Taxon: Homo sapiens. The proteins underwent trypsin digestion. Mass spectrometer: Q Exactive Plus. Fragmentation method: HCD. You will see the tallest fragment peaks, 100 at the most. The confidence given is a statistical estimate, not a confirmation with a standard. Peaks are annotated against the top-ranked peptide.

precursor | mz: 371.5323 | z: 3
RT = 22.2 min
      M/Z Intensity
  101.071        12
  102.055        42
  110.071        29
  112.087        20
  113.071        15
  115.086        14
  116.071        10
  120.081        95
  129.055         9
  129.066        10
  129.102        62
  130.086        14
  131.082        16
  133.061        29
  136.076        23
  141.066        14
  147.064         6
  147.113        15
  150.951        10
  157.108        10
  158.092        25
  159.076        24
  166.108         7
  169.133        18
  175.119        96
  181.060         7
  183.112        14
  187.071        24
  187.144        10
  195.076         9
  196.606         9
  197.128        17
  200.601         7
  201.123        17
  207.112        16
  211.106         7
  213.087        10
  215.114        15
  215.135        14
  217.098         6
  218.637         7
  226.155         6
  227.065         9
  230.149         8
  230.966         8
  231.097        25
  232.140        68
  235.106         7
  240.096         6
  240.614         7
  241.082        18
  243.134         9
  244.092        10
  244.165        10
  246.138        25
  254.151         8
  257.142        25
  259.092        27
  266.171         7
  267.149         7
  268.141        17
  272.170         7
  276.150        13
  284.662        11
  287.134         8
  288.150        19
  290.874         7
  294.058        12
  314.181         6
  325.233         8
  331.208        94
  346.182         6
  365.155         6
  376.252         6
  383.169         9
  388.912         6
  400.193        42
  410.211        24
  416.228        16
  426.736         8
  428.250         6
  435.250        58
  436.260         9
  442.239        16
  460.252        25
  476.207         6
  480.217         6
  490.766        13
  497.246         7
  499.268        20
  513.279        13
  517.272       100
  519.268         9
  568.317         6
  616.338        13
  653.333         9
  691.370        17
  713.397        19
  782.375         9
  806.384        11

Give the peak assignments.
175.12,y1
232.14,y2
331.21,y3
166.11,y3(2+)
460.25,y4
517.27,y5
616.34,y6
713.40,y7
435.25,y8(2+)
244.09,b2
400.19,b3
200.60,b3(2+)
497.25,b4
653.33,b6
782.38,b7
157.11,y1-H2O
158.09,y1-NH3
215.11,y2-NH3
314.18,y3-NH3
442.24,y4-H2O
426.74,y8-NH3(2+)
490.77,y9-NH3(2+)
227.07,b2-NH3
383.17,b3-NH3
480.22,b4-NH3
240.61,b4-NH3(2+)
254.15,internal PVG
101.07,imm. Q
102.06,imm. E
112.09,imm. R-NH3

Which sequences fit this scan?
1. DQRPVGEVGR | near certain, 99%

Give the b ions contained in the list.
b2, b3, b4, b6 and b7.

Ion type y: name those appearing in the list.
y1, y2, y3, y4, y5, y6, y7 and y8.

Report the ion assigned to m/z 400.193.
mz=400.193; ion=b3; description=the first 3 residues (DQR), charge 1+

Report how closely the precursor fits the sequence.
The expected m/z is 371.5317, making the error +1.5 ppm.